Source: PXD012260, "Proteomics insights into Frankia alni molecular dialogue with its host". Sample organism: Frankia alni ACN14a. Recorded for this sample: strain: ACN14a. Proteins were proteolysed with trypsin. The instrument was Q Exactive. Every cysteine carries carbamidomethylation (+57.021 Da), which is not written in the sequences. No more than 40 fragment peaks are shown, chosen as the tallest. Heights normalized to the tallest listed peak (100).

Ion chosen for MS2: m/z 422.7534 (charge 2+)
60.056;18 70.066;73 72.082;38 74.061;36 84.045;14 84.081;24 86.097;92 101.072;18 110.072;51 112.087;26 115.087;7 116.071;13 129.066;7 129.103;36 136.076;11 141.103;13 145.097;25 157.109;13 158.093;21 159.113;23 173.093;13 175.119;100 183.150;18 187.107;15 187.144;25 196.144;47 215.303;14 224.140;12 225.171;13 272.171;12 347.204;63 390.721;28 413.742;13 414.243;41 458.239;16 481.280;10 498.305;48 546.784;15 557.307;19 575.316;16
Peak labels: 175.119 -> y1 | 347.204 -> y3 | 575.316 -> y5 | 498.305 -> b4 | 157.109 -> y1-18 | 158.093 -> y1-17 | 557.307 -> y5-18 | 481.280 -> b4-17 | 413.742 -> prec-18(2+) | 414.243 -> prec-17(2+) | 74.061 -> imm T | 86.097 -> imm L/I | 112.087 -> imm R-17
Best match: RILDATR
Confidence: probable, 95%
Modified residues: none; Monoisotopic mass: 843.4926 Da; Precursor error: -0.5 ppm; Intensity explained: 45%; From protein: Acetyl-CoA synthetase of the propionate catabolism operon with firefly luciferase-like ATPase domain (prpE, Q0RTP1); Location: 60-66; Residues whose order the peaks leave open: R1-I2, L3-D4, A5-T6